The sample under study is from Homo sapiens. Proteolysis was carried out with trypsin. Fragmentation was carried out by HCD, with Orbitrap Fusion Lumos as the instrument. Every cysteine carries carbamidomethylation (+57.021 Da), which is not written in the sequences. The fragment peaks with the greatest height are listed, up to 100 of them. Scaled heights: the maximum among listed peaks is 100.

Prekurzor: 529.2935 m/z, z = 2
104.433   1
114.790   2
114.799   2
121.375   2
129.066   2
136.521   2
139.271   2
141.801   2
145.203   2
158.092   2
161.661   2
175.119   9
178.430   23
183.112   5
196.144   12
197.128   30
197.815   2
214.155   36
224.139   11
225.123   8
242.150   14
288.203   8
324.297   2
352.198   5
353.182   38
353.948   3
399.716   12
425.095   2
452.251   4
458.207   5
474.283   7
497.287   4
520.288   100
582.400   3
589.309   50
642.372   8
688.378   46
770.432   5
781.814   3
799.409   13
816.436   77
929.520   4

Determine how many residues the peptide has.
It contains 8 residues.

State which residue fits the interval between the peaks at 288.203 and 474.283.
The residue mass of tryptophan (W) is 186.079, which matches the gap of 186.080.

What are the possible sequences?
{"QIQVS(fo)WLR": "90%"}

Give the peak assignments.
158.092 (y1-NH3), 175.119 (y1), 214.155 (a2), 224.139 (b2-H2O), 225.123 (b2-NH3), 242.150 (b2), 288.203 (y2), 352.198 (b3-H2O), 353.182 (b3-NH3), 399.716 (y6-H2O++), 452.251 (b4-NH3), 474.283 (y3), 520.288 (prec-H2O++), 589.309 (y4), 688.378 (y5), 799.409 (y6-NH3), 816.436 (y6), 929.520 (y7)

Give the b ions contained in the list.
b2.

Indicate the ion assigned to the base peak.
m/z 520.288 = prec-H2O++; the whole peptide after loss of water.